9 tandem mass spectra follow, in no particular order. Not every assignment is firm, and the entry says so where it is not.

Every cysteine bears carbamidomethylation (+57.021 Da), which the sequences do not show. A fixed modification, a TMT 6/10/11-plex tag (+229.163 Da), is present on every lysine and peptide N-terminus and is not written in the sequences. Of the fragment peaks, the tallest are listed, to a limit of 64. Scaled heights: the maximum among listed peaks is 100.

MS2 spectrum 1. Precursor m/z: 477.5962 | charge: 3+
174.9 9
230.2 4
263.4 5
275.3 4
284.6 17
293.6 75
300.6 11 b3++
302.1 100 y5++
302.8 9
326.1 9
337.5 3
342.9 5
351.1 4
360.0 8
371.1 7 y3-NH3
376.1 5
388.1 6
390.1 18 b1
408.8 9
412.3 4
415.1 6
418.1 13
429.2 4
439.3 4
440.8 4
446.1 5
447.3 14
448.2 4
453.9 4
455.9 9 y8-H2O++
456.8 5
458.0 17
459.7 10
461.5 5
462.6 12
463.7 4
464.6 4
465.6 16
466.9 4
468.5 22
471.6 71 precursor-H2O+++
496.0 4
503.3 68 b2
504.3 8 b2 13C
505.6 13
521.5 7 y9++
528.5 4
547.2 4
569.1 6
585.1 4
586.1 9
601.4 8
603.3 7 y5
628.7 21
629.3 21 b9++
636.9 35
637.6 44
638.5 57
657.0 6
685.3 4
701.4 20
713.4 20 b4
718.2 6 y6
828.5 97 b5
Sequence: CLPIDQSGRR
Confidence in the match: 98%

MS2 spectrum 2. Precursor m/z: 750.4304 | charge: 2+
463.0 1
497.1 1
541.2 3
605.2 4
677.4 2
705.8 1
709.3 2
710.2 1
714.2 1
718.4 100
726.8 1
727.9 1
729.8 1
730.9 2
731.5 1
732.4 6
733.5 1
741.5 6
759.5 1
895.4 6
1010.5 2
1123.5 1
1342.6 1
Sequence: no reliable match

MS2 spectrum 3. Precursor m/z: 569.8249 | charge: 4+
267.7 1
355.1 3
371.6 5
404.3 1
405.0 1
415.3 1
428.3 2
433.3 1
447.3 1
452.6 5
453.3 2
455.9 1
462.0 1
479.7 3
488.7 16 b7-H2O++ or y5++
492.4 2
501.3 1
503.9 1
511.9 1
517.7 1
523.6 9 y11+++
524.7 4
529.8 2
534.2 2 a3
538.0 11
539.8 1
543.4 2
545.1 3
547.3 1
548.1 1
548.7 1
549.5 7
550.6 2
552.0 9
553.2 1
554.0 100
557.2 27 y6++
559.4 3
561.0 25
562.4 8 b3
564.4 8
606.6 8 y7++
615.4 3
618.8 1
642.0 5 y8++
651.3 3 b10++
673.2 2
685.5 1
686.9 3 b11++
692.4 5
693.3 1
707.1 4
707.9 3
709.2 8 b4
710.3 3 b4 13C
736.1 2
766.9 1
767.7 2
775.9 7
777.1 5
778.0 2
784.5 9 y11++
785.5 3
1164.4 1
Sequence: QGFM(+15.99)PSTAVHANKGK
Confidence in the match: 99%

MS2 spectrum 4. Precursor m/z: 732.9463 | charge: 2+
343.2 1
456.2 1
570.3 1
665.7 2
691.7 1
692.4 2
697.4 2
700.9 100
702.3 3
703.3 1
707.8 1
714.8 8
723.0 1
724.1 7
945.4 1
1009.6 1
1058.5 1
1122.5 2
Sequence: none found

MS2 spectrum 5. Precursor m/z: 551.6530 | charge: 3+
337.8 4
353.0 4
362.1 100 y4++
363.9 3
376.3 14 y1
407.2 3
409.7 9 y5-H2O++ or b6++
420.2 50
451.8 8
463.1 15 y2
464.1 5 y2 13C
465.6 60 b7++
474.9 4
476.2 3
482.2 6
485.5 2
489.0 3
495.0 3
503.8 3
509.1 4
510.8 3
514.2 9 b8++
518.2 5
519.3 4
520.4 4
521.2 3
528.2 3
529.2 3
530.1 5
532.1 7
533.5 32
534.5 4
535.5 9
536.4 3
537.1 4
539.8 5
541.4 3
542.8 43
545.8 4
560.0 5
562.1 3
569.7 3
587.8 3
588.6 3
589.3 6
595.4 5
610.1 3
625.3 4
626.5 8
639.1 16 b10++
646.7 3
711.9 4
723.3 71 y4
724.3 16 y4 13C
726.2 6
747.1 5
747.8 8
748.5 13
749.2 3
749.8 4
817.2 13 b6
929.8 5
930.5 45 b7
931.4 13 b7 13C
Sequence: GSLIGCIPYSK
Confidence in the match: 98%

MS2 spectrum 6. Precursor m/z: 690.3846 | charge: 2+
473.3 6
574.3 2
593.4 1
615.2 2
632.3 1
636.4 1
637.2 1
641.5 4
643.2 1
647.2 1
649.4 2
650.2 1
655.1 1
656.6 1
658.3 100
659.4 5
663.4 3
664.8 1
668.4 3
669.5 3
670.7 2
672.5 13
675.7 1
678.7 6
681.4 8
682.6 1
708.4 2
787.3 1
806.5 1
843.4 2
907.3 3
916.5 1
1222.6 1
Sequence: no confident match

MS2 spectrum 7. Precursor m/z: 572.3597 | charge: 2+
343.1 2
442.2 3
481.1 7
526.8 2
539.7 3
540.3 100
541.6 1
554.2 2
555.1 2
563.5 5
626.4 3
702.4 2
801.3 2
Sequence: not identified

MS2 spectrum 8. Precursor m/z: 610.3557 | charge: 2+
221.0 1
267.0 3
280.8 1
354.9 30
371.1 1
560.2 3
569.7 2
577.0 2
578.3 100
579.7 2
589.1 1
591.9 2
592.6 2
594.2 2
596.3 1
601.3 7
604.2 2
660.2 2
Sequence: unassigned

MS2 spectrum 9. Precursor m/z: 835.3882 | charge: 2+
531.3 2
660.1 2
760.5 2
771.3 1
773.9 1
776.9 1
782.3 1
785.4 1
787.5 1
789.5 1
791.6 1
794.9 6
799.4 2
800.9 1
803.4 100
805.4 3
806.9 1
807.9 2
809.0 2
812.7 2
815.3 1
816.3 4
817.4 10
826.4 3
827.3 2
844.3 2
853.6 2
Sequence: unidentified

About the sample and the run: The sample under study is from Saccharomyces cerevisiae. Fragment masses are of low resolution, good to about 0.5 m/z.